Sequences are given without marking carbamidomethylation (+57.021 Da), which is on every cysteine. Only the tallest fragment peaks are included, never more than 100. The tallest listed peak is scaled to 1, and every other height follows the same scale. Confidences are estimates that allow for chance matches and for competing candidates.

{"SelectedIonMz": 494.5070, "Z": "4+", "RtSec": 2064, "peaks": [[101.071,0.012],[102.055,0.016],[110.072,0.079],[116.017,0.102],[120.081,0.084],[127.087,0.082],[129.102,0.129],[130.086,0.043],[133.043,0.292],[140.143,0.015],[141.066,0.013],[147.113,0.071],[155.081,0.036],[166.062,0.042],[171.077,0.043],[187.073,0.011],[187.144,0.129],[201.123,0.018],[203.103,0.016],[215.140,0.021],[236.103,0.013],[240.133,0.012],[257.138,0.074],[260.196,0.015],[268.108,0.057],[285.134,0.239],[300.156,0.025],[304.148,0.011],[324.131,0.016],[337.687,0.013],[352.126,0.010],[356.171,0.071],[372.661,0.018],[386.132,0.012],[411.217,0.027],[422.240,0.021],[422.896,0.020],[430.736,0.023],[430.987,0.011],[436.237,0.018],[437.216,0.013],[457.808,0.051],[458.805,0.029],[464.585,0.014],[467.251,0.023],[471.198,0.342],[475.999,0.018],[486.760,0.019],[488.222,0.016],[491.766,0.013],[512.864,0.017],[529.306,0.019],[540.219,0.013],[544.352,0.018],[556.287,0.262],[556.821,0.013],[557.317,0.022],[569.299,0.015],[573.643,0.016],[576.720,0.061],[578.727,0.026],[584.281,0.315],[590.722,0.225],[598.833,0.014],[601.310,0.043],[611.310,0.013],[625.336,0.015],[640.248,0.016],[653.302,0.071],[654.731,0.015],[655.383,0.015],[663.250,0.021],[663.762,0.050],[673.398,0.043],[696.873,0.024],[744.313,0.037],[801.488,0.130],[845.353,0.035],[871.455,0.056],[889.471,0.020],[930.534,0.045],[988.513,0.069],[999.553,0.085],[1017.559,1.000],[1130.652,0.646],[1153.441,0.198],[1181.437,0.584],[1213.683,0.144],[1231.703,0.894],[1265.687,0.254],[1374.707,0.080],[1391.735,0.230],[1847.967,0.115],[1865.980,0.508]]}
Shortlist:
1. FHADICTLSEKERQIK, probability 99%
Elemental formula: C85H139N25O27S | Theoretical neutral mass: 1973.9993 Da | Explained intensity: 64% | Bonds covered: 13 of 15 | Protein's organism: Homo sapiens | Observed mass: 1973.999 Da
Identified fragments: imm. Q 101.071; imm. E 102.055; imm. H 110.072; imm. F 120.081; y1-H2O+ 129.102; y1-NH3+ 130.086; imm. C(cam) 133.043; y1+ 147.113; internal AD 187.073; internal TL-CO 187.144; internal LS 201.123; internal TL 215.140; b4++ 236.103; a2+ 257.138; y2+ 260.196; b2+ 285.134; internal ADI 300.156; internal HAD 324.131; b3+ 356.171; b6++ 372.661; internal HADI 437.216; y11+++ 464.585; b4+ 471.198; y4+ 544.352; a5+ 556.287; y9-H2O++ 556.821; y9-NH3++ 557.317; b5+ 584.281; y5-H2O+ 655.383; y5+ 673.398; b6+ 744.313; y6+ 801.488; b7+ 845.353; y7+ 930.534; y8-H2O+ 999.553; y8+ 1017.559; y9+ 1130.652; y10-H2O+ 1213.683; y10+ 1231.703; y11-NH3+ 1374.707; y11+ 1391.735

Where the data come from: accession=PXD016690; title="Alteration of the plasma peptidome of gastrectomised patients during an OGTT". Derived from Homo sapiens. Sample details: material: blood plasma; extract: acetonitrile precipitation and HLB solid-phase extraction (peptides). The samples were not digested with a protease. Acquisition was done on Q Exactive.